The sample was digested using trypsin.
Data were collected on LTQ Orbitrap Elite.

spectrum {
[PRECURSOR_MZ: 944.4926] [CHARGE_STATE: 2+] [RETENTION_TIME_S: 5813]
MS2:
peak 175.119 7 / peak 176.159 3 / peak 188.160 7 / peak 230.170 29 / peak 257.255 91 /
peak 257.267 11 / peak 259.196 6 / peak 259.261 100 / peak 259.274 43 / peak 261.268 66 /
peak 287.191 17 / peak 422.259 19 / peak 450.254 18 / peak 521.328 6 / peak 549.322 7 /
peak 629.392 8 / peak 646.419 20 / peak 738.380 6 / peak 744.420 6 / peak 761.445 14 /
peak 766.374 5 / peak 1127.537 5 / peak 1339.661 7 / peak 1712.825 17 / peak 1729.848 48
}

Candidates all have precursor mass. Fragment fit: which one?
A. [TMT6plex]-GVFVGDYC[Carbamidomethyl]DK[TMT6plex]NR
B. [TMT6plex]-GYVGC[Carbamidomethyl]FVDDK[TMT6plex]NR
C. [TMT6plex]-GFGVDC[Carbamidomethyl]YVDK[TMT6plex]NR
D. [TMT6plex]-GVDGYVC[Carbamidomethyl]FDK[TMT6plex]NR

Candidate B. Tally of matched b and y ions: 5 for A, 9 for B, 5 for C and 5 for D.

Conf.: 0.99
Fragment ions:
ion	m/z
y_1 +R	175.119
y_3 +K[TMT6plex]N	646.419
y_4 +D	761.445
y_9	1339.661
b_1 +[TMT6plex]-G	287.191
b_2 +Y	450.254
b_3 +V	549.322
b_5 +GC[Carbamidomethyl]	766.374
b_8 +FVD	1127.537
y_3-NH3	629.392
y_4-NH3	744.420
a_1	259.196
a_2	422.259
a_3	521.328
a_5	738.380
tag ion	230.170